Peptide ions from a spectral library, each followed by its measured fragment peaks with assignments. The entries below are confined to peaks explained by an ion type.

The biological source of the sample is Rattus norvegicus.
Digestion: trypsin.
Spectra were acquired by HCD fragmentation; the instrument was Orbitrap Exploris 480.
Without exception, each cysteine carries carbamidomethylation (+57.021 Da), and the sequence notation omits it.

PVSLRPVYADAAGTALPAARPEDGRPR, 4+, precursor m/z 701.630
(136.075 94) (Y immonium)
(159.076 40) (int GT)
(169.133 508) (a2)
(173.091 36) (int TA)
(197.128 189) (b2)
(243.151 161) (y4++)
(258.108 40) (int ADA)
(272.172 73) (y2)
(284.160 41) (b3)
(375.238 64) (b7++)
(407.887 108) (y11+++)
(445.581 45) (y12+++)
(456.769 117) (b8++)
(485.295 250) (y4)
(492.290 94) (b9++)
(549.801 778) (b10++)
(553.345 124) (b5)
(585.319 420) (b11++)
(600.324 49) (y5)
(602.321 301) (y11-H2O++)
(611.326 999) (y11++)
(620.838 101) (b12++)
(649.350 62) (b13++)
(658.863 108) (y12-H2O++)
(667.868 299) (y12++)
(690.868 122) (b14-H2O++)
(694.380 137) (y13-H2O++)
(694.879 138) (y13-NH3++)
(703.386 317) (y13++)
(744.905 103) (y14-H2O++)
(745.404 104) (y14-NH3++)
(749.469 134) (b7)
(753.910 217) (y14++)
(773.415 483) (y15-H2O++)
(773.914 511) (y15-NH3++)
(782.421 800) (y15++)
(808.934 230) (y16-H2O++)
(809.432 254) (y16-NH3++)
(817.936 295) (y16++)
(826.413 36) (y7)
(844.453 110) (y17-H2O++)
(853.456 146) (y17++)
(869.798 348) (y25+++)
(910.972 95) (y18++)
(912.528 164) (b8)
(946.492 44) (y19++)
(955.579 41) (a9)
(983.568 121) (b9)
(1098.594 400) (b10)
(1160.112 77) (b23++)
(1169.632 197) (b11)
(1240.667 76) (b12)
(1297.697 63) (b13)
Posterior probability: 0.99